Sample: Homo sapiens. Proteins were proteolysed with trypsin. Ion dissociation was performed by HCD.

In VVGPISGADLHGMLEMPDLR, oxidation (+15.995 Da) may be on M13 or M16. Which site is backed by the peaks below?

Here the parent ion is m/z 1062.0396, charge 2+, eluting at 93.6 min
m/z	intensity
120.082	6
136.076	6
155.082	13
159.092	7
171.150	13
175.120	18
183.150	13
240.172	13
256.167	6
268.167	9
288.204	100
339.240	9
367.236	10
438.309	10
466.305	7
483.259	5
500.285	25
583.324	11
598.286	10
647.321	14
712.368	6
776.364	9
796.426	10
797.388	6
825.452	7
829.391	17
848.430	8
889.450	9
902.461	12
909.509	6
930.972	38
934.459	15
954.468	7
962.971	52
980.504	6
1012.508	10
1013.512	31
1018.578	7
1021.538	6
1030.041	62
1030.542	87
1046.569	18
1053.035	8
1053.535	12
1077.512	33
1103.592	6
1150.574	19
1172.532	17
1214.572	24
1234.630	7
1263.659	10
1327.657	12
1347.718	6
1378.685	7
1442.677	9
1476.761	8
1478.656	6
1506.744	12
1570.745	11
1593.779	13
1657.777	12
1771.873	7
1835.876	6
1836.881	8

Modification at M16 explains y5+ at 647.321, y6+ at 776.364 and y7+ at 889.450; modification at M13 does not. So it is M16: VVGPISGADLHGMLEM(+15.99)PDLR.

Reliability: firm
Fragment annotation: 155.082 -> int GP; 171.150 -> a2+; 175.120 -> y1+; 256.167 -> b3+; 268.167 -> int GPI; 288.204 -> y2+; 367.236 -> int VGPI; 438.309 -> a5+; 466.305 -> b5+; 483.259 -> y4-NH3+; 500.285 -> y4+; 583.324 -> y5-CH4SO+; 647.321 -> y5+; 712.368 -> y6-CH4SO+; 776.364 -> y6+; 796.426 -> b9+; 797.388 -> y15-CH4SO++; 825.452 -> y7-CH4SO+; 829.391 -> y15++; 889.450 -> y7+; 902.461 -> y17-CH4SO++; 909.509 -> b10+; 930.972 -> y18-CH4SO++; 934.459 -> y17++; 962.971 -> y18++; 980.504 -> y19-CH4SO++; 1012.508 -> y19++; 1013.512 -> y9-CH4SO+; 1018.578 -> a11+; 1030.041 -> p-CH4SO++; 1030.542 -> p-CH4SO++ isotope; 1046.569 -> b11+; 1053.035 -> p-H2O++; 1053.535 -> p-NH3++; 1077.512 -> y9+; 1103.592 -> b12+; 1150.574 -> y10-CH4SO+; 1214.572 -> y10+; 1234.630 -> b13+; 1263.659 -> y11-CH4SO+; 1327.657 -> y11+; 1347.718 -> b14+; 1378.685 -> y12-CH4SO+; 1442.677 -> y12+; 1476.761 -> b15+; 1506.744 -> y14-CH4SO+; 1570.745 -> y14+; 1593.779 -> y15-CH4SO+; 1657.777 -> y15+; 1771.873 -> b18-CH4SO+; 1835.876 -> b18+; 1836.881 -> b18+ isotope